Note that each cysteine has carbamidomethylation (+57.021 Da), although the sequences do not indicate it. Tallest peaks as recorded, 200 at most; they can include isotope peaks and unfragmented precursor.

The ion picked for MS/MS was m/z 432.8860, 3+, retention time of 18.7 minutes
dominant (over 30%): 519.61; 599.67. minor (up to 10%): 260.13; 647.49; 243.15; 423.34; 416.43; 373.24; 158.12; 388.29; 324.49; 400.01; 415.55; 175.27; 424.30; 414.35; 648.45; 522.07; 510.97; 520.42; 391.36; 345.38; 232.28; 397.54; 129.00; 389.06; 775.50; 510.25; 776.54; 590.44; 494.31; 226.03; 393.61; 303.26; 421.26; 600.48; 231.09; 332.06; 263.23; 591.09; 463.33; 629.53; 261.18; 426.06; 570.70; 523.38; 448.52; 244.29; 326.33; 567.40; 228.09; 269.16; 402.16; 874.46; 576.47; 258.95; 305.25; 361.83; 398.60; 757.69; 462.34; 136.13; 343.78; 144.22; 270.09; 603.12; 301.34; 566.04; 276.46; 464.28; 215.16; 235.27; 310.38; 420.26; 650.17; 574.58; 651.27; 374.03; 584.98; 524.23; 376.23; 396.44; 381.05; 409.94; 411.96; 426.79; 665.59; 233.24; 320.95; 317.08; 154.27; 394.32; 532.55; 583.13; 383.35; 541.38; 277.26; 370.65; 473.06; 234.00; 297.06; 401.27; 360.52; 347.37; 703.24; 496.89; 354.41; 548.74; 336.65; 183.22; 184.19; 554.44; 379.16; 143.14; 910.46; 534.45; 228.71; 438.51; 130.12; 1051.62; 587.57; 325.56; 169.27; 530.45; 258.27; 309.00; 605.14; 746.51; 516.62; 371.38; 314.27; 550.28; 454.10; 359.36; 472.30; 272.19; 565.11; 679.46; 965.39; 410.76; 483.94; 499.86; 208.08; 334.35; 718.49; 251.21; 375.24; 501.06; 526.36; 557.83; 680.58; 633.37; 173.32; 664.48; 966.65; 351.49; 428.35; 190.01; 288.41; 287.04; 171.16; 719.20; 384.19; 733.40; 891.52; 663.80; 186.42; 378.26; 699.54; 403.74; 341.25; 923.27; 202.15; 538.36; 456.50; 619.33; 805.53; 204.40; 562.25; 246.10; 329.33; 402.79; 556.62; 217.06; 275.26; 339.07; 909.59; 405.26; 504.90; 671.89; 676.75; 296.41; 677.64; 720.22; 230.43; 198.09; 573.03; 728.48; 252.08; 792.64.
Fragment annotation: b(2)-NH3 = 243.15, b(2) = 260.13, y(6)++ = 324.49, y(7)++ = 388.29, y(10)+++ = 400.01, b(3) = 423.34, b(3) isotope = 424.30, y(9)++ = 519.61, y(10)++ = 599.67, y(6) = 647.49, y(6) isotope = 648.45
Ranking:
* VCYVKPSCVGK (99%)
Theoretical neutral mass: 1295.6366 Da
Error: -0.3 ppm
Share of listed intensity explained: 67%
Bonds covered: 5 of 10
Precursor neutral mass: 1295.636 Da

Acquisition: Source species: Verticillium longisporum. Recorded for this sample: strain: Vl43; material: culture supernatant (exoproteome); medium: simulated xylem medium; time: 4 days in test medium after 4 days pre-culture. The proteins were cleaved with trypsin. The fragmentation method was CID, and the measurements were made on LTQ Orbitrap Velos. Fragments were measured at unit resolution, so match them within 0.5 m/z.